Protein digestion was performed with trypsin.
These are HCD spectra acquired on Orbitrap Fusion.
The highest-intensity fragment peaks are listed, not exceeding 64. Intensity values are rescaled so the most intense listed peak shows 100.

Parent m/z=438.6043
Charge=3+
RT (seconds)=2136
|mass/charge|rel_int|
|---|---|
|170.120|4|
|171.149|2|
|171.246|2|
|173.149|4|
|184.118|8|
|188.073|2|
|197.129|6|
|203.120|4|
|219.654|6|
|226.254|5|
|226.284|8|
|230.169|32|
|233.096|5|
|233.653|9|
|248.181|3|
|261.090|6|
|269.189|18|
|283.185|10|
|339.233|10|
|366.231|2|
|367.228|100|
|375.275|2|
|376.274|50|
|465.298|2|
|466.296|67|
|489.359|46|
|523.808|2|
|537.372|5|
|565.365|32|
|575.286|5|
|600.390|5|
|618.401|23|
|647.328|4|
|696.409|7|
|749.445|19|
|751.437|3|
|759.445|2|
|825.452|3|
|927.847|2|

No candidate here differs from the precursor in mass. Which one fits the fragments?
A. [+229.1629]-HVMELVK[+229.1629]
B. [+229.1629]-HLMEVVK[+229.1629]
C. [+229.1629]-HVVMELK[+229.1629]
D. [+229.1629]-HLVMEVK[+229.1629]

Option C.

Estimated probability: 99%
Peaks accounted for:
y(1) 376.274
y(2) 489.359
y(3) 618.401
y(4) 749.445
b(1) 367.228
b(1)^2 184.118
b(2) 466.296
b(2)^2 233.653
b(3) 565.365
b(3)^2 283.185
b(4) 696.409
b(5) 825.452
y(3)-H2O 600.390
a(1) 339.233
a(3) 537.372
int(ME-CO) 233.096
int(ME) 261.090
cleaved tag 230.169